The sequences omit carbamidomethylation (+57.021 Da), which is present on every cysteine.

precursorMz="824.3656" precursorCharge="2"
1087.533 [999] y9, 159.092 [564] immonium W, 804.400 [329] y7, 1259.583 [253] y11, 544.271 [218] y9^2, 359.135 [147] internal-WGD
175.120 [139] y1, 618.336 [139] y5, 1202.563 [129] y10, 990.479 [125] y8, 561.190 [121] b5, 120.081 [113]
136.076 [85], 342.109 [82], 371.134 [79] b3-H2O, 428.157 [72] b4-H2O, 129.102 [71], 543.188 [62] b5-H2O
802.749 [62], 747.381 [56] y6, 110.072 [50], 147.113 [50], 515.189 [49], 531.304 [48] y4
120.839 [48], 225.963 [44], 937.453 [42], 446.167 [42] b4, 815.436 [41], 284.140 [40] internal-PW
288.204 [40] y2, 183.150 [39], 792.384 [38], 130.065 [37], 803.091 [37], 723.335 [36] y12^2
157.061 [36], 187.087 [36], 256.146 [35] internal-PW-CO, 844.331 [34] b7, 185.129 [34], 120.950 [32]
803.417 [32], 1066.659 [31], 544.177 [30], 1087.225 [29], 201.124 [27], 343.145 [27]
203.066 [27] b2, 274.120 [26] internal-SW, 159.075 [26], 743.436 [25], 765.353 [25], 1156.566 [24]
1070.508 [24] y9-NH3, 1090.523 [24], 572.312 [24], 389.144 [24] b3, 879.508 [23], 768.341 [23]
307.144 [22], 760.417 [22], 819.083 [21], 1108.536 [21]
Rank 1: N[+0.9840]SWGDPWGESGWLR
Probability correct: 98%
Alternative assignments: none close
Modified residues: deamidation on N1
Molecular formula: C75H98N20O23
Monoisotopic mass: 1646.7114 Da
Explained intensity: 72%
Cleavages seen: 11 of 13
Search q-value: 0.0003
From protein: Cathepsin Z (ctsz, A0A8D3C879)
Residues: 276-289
Species: Scophthalmus maximus
Observed mass: 1646.717 Da
Order not shown by the fragments: N1-S2, G11-W12

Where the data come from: Organism: Scophthalmus maximus. Proteins were subjected to digestion with trypsin. Fragmentation: HCD; instrument: Q Exactive HF.